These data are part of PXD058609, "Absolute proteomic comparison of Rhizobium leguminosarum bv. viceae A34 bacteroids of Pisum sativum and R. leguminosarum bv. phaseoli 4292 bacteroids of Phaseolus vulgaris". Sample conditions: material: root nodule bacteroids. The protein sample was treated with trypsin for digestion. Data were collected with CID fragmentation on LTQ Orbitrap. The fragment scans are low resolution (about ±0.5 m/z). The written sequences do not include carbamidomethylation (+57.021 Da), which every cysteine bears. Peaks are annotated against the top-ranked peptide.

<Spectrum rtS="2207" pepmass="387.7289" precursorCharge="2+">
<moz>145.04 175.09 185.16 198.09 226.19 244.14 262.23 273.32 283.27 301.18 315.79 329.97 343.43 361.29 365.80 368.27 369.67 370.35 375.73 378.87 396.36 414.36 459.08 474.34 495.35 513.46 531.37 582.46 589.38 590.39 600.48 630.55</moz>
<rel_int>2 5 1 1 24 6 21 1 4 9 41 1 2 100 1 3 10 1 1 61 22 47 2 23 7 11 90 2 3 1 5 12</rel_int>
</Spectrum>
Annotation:
175.09	y1
262.23	y2
361.29	y3
474.34	y4
531.37	y5
630.55	y6
315.79	y6++
301.18	b4
414.36	b5
513.46	b6
600.48	b7
226.19	b3-H2O
283.27	b4-H2O
396.36	b5-H2O
495.35	b6-H2O
378.87	prec-H2O++
Best hit: GSVGIVSR
Reliability: confident
Alternatives: n/a
Elemental formula: C32H59N11O11; Mass error: +4.8 ppm; Intensity explained: 92%; Cleavages seen: 6 of 7; Measured neutral mass: 773.443 Da; Residues the ladder does not order: G1-S2